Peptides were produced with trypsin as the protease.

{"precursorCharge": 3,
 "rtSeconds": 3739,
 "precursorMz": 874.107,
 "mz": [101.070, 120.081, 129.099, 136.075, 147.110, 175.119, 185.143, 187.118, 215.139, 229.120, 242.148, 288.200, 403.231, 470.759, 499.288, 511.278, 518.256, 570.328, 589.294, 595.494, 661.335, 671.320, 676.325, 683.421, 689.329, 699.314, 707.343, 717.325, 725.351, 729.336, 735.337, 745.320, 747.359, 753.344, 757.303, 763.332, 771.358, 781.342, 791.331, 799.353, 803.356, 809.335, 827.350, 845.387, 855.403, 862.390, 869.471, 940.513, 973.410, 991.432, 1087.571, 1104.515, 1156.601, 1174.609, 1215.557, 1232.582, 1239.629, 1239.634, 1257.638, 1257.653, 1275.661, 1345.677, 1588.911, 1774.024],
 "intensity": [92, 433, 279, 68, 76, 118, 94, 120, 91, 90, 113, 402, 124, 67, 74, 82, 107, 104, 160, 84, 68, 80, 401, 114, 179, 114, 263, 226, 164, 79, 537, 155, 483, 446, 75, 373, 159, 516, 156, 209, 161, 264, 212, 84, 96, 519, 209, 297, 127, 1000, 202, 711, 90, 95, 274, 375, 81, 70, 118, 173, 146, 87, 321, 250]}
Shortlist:
* AKVEAALADAFSTLQIEDASADDLR 99%
Chemical formula: C112H182N30O42 | Intensity explained: 53% | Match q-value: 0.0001 | Order not fixed by the main ion series: A1-A5, L7-D9
Peaks accounted for:
imm(Q): 101.070
imm(F): 120.081
y(1): 175.119
internal TL: 215.139
internal VE: 229.120
internal LQ: 242.148
y(2): 288.200
y(3): 403.231
b(10)++: 470.759
b(5): 499.288
y(4): 518.256
b(6): 570.328
y(5): 589.294
y(6): 676.325
y(7): 747.359
y(8): 862.390
b(9): 869.471
b(10): 940.513
y(9)-H2O: 973.410
y(9): 991.432
b(11): 1087.571
y(10): 1104.515
b(12)-H2O: 1156.601
b(12): 1174.609
y(11)-NH3: 1215.557
y(11): 1232.582
b(13)-H2O: 1257.653
b(13): 1275.661
y(12): 1345.677